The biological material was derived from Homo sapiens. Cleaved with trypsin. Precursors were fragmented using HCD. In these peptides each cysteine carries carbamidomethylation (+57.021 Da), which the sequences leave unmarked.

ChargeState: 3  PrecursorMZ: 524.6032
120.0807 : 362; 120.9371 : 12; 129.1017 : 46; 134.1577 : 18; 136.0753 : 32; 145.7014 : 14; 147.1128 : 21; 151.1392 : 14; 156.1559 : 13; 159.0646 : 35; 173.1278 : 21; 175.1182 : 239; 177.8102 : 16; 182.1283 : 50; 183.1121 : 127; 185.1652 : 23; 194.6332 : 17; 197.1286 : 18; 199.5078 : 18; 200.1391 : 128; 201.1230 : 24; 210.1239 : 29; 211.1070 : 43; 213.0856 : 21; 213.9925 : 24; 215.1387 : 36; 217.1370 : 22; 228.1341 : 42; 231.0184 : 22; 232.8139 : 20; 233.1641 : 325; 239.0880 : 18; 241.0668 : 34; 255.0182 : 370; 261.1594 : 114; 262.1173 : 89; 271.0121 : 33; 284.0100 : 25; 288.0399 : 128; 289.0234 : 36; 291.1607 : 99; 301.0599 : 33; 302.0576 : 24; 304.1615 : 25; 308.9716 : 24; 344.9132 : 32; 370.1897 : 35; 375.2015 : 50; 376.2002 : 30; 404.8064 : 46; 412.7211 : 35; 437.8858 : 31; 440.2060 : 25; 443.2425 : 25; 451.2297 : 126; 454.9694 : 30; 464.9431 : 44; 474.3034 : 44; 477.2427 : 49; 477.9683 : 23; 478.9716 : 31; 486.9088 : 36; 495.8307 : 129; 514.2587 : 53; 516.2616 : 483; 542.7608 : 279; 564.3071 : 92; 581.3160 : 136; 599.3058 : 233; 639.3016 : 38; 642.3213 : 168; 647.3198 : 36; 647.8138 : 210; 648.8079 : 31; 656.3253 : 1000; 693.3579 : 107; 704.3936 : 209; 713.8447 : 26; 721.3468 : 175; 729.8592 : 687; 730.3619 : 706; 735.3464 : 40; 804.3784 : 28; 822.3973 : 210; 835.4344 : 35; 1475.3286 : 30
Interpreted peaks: 175.1182 y1 +R | 581.3160 y4 +SYR | 291.1607 y4^2+ | 412.7211 y6^2+ +KD | 477.2427 y7^2+ +E | 542.7608 y8^2+ +M | 599.3058 y9^2+ +L | 656.3253 y10^2+ +N | 437.8858 y10^3+ | 729.8592 y11^2+ +F | 486.9088 y11^3+ | 261.1594 b2 +IF | 375.2015 b3 +N | 647.3198 y10-18^2+ | 647.8138 y10-17^2+ | 721.3468 y11-17^2+ | 730.3619 b6-18 | 233.1641 a2 | 200.1391 internal NL-28 | 228.1341 internal NL | 262.1173 internal FN | 120.0807 imm(F) | 136.0753 imm(Y)
Sequence: IFNLMEKDSYRR
Confidence: near certain, 99%
Mass error: -3.1 ppm | Bond coverage: 8 of 11 | Protein match: Regulator of G-protein signaling 4 (RGS4, P49798) | Taxon: Homo sapiens | Measured neutral mass: 1570.788 Da | Stretches of unproven order: K7-D8, S9-R11